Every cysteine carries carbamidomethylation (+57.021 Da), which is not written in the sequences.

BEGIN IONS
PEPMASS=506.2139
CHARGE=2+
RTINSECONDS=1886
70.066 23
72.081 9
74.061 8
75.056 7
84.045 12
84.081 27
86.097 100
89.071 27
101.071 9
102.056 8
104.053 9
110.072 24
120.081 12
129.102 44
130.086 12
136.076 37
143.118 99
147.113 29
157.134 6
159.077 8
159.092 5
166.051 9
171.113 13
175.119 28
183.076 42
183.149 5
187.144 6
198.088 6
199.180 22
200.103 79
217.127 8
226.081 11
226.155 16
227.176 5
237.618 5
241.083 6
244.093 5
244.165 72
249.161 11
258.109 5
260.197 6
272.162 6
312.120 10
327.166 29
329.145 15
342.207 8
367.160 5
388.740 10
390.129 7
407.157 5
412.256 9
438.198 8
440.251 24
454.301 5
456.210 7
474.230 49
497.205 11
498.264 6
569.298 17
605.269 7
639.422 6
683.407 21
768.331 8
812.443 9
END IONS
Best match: QDYMPSDR (confidence 98%)
Modified residues: none
Chemical formula: C41H62N12O16S
Precursor error: +0.5 ppm
Share of listed intensity explained: 20%
Backbone bonds with an ion: 4 of 7
Precursor neutral mass: 1010.413 Da
Labelled peaks: imm(P) 70.066, imm(Q-17) 84.045, a1 101.071, imm(M) 104.053, imm(Y) 136.076, y1 175.119, b2-18 226.081, y4^2 237.618, b2 244.093, b3-17 390.129, b3 407.157, y4 474.230, parent-18^2 497.205, y5 605.269, y6 768.331

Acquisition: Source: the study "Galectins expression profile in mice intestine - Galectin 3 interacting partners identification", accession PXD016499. Biological source: Mus musculus. Sample conditions: strain: C57BL/6; material: jejunum enterocytes. The digestion used trypsin. Precursors were fragmented using HCD.